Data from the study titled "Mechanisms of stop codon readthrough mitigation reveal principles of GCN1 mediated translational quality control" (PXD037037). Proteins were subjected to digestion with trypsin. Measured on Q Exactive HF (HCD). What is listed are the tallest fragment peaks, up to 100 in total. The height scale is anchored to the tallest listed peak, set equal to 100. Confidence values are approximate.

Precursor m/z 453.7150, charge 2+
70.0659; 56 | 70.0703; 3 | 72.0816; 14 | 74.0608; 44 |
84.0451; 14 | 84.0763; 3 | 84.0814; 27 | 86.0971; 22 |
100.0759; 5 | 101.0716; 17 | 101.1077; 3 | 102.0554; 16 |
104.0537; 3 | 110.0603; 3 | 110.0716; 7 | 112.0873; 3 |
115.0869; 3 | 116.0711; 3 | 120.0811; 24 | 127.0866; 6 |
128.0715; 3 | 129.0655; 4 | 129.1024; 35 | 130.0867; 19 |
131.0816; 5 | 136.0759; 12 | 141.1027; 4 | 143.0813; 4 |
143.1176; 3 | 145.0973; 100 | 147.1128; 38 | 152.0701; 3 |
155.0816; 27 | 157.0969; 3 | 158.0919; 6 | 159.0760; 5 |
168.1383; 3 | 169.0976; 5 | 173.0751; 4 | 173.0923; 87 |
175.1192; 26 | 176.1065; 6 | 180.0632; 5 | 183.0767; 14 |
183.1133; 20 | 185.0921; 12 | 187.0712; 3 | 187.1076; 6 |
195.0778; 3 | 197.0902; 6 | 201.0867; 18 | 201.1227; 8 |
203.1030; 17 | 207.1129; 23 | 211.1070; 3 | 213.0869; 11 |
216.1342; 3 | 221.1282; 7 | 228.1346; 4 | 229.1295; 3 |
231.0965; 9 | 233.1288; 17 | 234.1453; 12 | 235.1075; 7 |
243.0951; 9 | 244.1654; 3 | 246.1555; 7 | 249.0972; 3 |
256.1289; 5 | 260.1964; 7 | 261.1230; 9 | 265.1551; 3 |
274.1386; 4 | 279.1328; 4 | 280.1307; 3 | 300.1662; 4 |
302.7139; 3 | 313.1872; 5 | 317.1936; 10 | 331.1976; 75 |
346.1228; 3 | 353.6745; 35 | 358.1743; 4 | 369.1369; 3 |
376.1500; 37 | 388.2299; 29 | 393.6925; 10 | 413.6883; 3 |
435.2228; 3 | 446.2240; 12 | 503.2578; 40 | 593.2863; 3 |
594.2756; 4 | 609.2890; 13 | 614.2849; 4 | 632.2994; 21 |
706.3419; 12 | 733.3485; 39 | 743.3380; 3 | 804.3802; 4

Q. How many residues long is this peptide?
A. Number of residues: 8.

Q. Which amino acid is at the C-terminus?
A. Lysine, written K.

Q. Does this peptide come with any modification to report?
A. No reportable modification.

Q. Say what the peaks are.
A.
70.07  immonium P
84.05  immonium E-H2O
84.08  immonium K-NH3
101.11  immonium K
102.06  a1
129.10  y1-H2O
130.09  y1-NH3
136.08  immonium Y
147.11  y1
173.09  a2
183.08  b2-H2O
201.09  b2
216.13  y2-H2O
234.15  y2
280.13  b3-H2O
313.19  y3-H2O
331.20  y3
353.67  y6^2+
376.15  internal PYD
446.22  y4
609.29  y5
706.34  y6

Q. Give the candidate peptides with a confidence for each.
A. EAPYDPSK - secure, 99%

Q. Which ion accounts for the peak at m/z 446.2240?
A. The identity of the m/z 446.2240 peak is y4: the last 4 residues (DPSK), charge 1+.